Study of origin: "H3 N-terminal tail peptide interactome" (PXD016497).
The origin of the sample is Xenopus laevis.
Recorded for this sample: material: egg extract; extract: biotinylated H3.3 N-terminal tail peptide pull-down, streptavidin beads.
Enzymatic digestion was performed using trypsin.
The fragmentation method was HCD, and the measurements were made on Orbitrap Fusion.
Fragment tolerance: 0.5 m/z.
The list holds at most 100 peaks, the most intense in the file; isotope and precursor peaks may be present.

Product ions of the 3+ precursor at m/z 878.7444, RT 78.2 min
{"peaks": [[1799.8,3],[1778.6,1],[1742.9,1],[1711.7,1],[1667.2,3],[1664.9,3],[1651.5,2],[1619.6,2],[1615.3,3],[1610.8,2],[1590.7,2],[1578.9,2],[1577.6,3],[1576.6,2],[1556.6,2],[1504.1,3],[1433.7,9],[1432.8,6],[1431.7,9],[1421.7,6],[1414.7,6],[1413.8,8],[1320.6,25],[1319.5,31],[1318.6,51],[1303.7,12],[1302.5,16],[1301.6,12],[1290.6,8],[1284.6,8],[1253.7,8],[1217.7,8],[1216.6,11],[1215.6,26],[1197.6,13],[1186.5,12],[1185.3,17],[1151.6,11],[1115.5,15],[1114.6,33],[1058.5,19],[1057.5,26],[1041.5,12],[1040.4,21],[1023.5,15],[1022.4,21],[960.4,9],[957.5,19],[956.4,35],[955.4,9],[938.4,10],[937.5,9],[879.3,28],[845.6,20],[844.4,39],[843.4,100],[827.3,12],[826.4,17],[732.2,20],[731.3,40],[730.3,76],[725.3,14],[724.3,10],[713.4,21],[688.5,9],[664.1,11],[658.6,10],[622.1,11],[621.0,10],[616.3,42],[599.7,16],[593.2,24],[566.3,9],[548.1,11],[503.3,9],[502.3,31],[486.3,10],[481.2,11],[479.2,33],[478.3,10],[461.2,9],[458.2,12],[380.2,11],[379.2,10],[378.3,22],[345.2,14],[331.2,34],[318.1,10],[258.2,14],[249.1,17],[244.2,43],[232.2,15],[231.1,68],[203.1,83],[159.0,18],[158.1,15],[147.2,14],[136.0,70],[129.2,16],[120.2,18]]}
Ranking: {"M(ox)GISAPGSWGNLQENGDSELNGTRK": "30%"}
Identified fragments:
129.2: y1-18
147.2: y1
159.0: imm W
203.1: b4^2 or y3^2
231.1: y4^2
318.1: b3
458.2: b5-18
461.2: y4
658.6: b13^2
688.5: y6
724.3: y13^2
960.4: b10
1057.5: b11-17
1058.5: b11-17 isotope
1215.6: y23^2
1799.8: b18-18